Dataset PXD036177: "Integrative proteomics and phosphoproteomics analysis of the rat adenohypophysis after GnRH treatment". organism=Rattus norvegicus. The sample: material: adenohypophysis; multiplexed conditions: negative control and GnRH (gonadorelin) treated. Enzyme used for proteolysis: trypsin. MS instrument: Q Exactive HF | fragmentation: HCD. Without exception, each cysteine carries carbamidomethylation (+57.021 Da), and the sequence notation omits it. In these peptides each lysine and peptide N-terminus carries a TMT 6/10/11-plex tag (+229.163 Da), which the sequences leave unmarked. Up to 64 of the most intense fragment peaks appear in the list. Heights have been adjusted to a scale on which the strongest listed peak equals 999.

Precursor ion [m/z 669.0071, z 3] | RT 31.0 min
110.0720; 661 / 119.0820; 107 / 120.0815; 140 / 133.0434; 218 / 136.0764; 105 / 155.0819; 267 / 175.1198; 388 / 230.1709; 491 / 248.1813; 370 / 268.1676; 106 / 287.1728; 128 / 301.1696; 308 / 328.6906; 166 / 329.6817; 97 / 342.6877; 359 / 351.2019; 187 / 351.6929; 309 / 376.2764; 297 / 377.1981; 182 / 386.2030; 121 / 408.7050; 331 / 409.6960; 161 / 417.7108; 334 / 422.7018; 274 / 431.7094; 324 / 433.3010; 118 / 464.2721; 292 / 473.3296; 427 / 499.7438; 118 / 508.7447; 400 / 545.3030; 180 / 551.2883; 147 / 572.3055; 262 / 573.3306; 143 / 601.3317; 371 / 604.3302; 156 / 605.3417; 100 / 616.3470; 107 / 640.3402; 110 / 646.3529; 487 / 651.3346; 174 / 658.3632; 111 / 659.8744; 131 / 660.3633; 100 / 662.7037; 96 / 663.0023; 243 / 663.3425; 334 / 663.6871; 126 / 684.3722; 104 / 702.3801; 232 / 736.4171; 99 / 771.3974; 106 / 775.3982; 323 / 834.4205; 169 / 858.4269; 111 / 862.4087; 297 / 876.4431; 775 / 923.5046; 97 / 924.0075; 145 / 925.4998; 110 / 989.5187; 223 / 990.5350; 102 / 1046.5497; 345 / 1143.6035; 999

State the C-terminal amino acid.
Arginine (R)

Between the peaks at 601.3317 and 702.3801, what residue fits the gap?
Gap of 101.0484 observed, consistent with residue mass 101.0477 for threonine (T).

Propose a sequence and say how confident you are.
SFHTCPGLTETGLAER
Reliability: high, 99%

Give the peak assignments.
110.0720 (H immonium), 120.0815 (F immonium), 133.0434 (C(cam) immonium), 155.0819 (int. PG), 175.1198 (y1), 230.1709 (tag ion), 268.1676 (int. PGL), 301.1696 (b3^2), 342.6877 (b4-H2O^2), 351.6929 (b4^2), 422.7018 (b5-H2O^2), 431.7094 (b5^2), 464.2721 (b2), 499.7438 (b7-H2O^2), 508.7447 (b7^2), 545.3030 (y5), 572.3055 (y11^2), 573.3306 (a3), 601.3317 (b3), 646.3529 (y6), 663.0023 (precursor-H2O^3), 663.3425 (precursor-H2O^3+i), 684.3722 (b4-H2O), 702.3801 (b4), 775.3982 (y7), 834.4205 (a5), 858.4269 (y8-H2O), 862.4087 (b5), 876.4431 (y8), 1046.5497 (y10), 1143.6035 (y11)

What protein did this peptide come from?
Carbohydrate sulfotransferase 1 (Chst1, Q5RJQ0), residues 30 to 45.